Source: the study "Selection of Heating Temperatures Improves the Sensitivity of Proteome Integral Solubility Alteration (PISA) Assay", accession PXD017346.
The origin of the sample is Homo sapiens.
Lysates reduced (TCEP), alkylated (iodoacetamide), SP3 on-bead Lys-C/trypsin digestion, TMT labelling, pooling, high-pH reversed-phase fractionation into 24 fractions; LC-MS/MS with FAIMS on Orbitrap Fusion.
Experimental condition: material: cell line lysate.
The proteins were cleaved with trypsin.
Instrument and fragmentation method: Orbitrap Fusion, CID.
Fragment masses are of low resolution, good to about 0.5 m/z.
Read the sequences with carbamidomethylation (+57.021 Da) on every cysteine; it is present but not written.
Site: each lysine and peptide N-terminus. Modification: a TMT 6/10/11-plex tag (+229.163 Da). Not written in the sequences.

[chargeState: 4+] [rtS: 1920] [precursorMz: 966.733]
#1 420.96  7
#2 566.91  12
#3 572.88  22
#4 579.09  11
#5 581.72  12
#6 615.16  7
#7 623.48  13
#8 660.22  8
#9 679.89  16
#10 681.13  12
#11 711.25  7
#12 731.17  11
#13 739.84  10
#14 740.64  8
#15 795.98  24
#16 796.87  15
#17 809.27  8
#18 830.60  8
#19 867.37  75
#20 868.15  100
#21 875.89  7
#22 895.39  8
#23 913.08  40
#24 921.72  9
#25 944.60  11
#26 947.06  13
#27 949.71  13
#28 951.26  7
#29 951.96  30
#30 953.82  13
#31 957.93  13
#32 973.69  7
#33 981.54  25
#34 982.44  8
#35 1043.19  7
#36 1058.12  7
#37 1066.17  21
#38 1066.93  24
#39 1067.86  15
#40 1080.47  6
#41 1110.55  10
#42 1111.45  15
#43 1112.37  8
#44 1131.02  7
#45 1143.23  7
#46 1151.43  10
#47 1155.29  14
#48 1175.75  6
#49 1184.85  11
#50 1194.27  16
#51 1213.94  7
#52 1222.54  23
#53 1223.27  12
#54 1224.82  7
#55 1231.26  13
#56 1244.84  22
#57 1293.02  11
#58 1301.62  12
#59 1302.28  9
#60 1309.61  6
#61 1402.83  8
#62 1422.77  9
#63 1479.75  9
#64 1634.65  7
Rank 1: GSGTGAAGASDTTIKPNPENTGPTLEWDNYDLR
Match confidence: 0.90
Calculated mass: 3862.9015 Da; Intensity explained: 26%; Backbone bonds with an ion: 9 of 32; Stretches of unproven order: G1-A6, A7-T13, P16-N20, P23-L25, W27-R33
Labelled peaks: 867.37 -> b15 2+, 981.54 -> y7, 1222.54 -> b22 2+, 1244.84 -> y19 2+, 1066.17 -> y18 2+, 1301.62 -> y20 2+, 1184.85 -> b21-H2O 2+, 1110.55 -> y8, 739.84 -> y12 2+, 982.44 -> y7 13C, 660.22 -> b6, 1143.23 -> b20 2+, 711.25 -> y11 2+